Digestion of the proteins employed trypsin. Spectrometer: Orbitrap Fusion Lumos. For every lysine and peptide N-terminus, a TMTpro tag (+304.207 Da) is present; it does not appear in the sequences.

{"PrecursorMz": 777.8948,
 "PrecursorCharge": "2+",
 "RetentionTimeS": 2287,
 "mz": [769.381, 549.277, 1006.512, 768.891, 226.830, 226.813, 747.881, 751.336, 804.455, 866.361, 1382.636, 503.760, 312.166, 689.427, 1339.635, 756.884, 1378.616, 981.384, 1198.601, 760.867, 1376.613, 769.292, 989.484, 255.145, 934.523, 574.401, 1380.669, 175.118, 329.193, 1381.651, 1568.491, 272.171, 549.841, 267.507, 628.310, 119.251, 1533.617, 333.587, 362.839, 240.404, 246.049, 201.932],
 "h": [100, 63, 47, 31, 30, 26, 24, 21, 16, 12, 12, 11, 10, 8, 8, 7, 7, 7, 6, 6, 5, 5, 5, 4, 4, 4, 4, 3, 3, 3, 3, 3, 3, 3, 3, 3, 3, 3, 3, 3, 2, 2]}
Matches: {"LRDDSDGYGPR": "99%"}
Elemental formula: C59[13C]7H104N18[15N]2O23; Calculated monoisotopic mass: 1553.7759 Da; Precursor error: -0.5 ppm; Bond coverage: 7 of 10
Explained peaks:
175.118  y1 +R
272.171  y2 +P
329.193  y3 +G
549.277  y5 +GY
751.336  y7 +SD
866.361  y8 +D
981.384  y9 +D
574.401  b2 +LR
689.427  b3 +D
804.455  b4 +D
1006.512  b6 +SD
503.760  b6++
1380.669  b10
255.145  y2-NH3
312.166  y3-NH3
989.484  b6-NH3
768.891  precursor-H2O++
769.381  precursor-NH3++